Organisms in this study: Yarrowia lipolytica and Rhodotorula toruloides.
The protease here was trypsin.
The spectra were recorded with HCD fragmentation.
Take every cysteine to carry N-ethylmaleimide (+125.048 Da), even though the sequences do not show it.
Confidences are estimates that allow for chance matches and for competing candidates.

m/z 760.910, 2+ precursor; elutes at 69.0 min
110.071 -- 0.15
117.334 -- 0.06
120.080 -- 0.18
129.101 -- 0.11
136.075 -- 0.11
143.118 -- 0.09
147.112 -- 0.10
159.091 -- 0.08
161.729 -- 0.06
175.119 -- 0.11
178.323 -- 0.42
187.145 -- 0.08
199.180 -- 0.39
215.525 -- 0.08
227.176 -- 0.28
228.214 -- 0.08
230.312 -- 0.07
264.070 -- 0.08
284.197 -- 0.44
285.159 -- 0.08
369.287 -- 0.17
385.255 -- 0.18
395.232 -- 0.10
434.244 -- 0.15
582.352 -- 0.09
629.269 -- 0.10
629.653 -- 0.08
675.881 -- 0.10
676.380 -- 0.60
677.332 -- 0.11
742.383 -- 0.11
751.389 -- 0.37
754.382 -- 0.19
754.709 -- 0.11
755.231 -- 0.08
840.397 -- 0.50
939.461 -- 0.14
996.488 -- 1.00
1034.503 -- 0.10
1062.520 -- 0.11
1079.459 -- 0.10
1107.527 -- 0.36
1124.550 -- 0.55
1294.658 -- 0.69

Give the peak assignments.
129.10 is y1-18, 136.08 is Imm-Y, 147.11 is y1, 199.18 is a2, 227.18 is b2, 284.20 is b3, 285.16 is int QGV, 434.24 is y4, 582.35 is b6, 677.33 is y6, 840.40 is y7, 939.46 is y8, 996.49 is y9, 1107.53 is y10-17, 1124.55 is y10, 1294.66 is y12

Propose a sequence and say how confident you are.
ILGLQGVYQDGVMK [near certain, 99%]

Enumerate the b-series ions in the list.
b2, b3 and b6.

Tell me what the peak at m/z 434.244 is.
Peak m/z 434.244 -> y4: the last 4 residues (GVMK), charge 1+.

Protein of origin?
Chitin synthase (AAT19DRAFT_8441, A0A2T0AH87, Rhodotorula toruloides), residues 305 to 318; it is shared, with other genes numbering 2.